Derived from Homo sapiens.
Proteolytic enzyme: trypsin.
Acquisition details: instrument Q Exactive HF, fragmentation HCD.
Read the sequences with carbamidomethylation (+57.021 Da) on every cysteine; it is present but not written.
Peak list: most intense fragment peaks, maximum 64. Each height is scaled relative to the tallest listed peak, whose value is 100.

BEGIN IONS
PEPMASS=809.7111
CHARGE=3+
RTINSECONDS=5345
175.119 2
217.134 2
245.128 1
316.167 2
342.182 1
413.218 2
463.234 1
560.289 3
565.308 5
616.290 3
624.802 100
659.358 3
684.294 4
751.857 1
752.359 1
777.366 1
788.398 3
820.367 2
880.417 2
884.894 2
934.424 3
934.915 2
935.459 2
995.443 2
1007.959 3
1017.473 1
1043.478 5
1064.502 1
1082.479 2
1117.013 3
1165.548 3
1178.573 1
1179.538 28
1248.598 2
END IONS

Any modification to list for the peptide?
No modification to report.

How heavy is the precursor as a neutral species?
The value is 2426.111 Da, the product of (m/z − 1.00728) and 3.

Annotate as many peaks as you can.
{"y11++": 624.802, "b10": 1179.538, "y5": 565.308, "y18++": 1043.478, "internal PRDAED": 684.294, "b6": 659.358, "y19++": 1117.013, "y17++": 1007.959, "y16++": 934.424, "y20++": 1165.548, "b5": 560.289, "y11-NH3++": 616.290, "b7": 788.398, "y15++": 884.894, "b4": 413.218, "y14++": 820.367, "y11": 1248.598, "internal PF-CO": 217.134, "y8": 880.417, "y9": 995.443, "internal PFA": 316.167, "b8": 935.459, "y1": 175.119, "b3": 342.182, "internal PF": 245.128, "internal PFAF": 463.234, "y20+++": 777.366, "b9": 1064.502}

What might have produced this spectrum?
PPFAFVEFEDPRDAEDAVYGR, very high